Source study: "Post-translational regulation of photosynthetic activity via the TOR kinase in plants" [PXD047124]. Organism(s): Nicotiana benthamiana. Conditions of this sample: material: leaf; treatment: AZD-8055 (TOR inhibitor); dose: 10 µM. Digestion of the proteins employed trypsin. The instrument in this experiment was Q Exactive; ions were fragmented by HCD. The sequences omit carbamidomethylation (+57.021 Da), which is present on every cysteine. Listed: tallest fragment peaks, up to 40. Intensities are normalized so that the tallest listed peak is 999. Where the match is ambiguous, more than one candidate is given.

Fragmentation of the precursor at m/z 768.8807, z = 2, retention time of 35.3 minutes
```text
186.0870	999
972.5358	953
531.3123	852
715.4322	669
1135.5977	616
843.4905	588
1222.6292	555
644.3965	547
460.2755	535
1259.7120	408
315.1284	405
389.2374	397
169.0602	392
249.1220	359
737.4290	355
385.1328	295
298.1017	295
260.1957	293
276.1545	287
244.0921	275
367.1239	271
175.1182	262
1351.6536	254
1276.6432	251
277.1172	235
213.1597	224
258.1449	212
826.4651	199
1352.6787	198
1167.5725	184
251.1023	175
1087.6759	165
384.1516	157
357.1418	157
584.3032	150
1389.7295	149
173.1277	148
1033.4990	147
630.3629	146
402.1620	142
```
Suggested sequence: ANESYEQAIAALEK [secure, 99%]
Molecular formula: C66H105N17O25 | Calculated mass: 1535.7468 Da | Precursor error: +0.1 ppm | Share of listed intensity explained: 69% | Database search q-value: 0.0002 | Stretches of unproven order: A1-N2, E13-K14
Ions assigned:
```text
186.0870	999 b(2)
972.5358	953 y(9)
531.3123	852 y(5)
715.4322	669 y(7)
1135.5977	616 y(10)
843.4905	588 y(8)
1222.6292	555 y(11)
644.3965	547 y(6)
460.2755	535 y(4)
1259.7120	408 ?
315.1284	405 b(3)
389.2374	397 y(3)
169.0602	392 b(2)-NH3
249.1220	359 ?
737.4290	355 ?
385.1328	295 b(4)-NH3
298.1017	295 b(3)-NH3
260.1957	293 ?
276.1545	287 y(2)
244.0921	275 internal NE
367.1239	271 ?
175.1182	262 ?
1351.6536	254 ?
1276.6432	251 ?
277.1172	235 ?
213.1597	224 ?
258.1449	212 y(2)-H2O
826.4651	199 y(8)-NH3
1352.6787	198 ?
1167.5725	184 ?
251.1023	175 internal SY
1087.6759	165 ?
384.1516	157 b(4)-H2O
357.1418	157 ?
584.3032	150 ?
1389.7295	149 ?
173.1277	148 ?
1033.4990	147 ?
630.3629	146 ?
402.1620	142 b(4)
```